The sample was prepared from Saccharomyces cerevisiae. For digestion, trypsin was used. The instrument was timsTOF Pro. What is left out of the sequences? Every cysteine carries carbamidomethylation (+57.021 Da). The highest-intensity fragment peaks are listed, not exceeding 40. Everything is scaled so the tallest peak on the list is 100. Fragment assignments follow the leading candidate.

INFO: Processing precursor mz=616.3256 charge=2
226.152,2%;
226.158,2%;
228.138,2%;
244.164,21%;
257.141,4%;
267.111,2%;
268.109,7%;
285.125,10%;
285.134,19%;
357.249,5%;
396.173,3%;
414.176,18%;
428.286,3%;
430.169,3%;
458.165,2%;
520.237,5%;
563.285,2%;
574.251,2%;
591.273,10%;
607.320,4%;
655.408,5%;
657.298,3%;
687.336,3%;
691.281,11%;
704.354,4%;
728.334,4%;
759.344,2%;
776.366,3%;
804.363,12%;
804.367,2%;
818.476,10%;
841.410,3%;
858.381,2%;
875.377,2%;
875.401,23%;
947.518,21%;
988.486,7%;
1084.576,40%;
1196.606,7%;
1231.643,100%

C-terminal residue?
K, that is, lysine.

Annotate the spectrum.
244.164 = y2 +PK; 357.249 = y3 +L; 428.286 = y4 +A; 655.408 = y6 +NL; 818.476 = y7 +Y; 947.518 = y8 +E; 1084.576 = y9 +H; 285.134 = b2 +FH; 414.176 = b3 +E; 691.281 = b5 +YN; 804.367 = b6 +L; 875.401 = b7 +A; 988.486 = b8 +L; 858.381 = b7-NH3; 257.141 = a2; 776.366 = a6; 607.320 = p-H2O^2+; 1231.643 = p; 430.169 = internal HEY; 520.237 = internal EYNL

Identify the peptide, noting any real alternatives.
1. FHEYNLALPK	99%

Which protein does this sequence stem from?
Vacuolar basic amino acid transporter 1 (VBA1, Q04301), residues 26 to 35.

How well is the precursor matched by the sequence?
The deviation from the calculated m/z of 616.3271 is -2.5 ppm.

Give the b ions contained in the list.
b2, b3, b5, b6, b7 and b8.

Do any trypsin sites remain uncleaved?
Zero.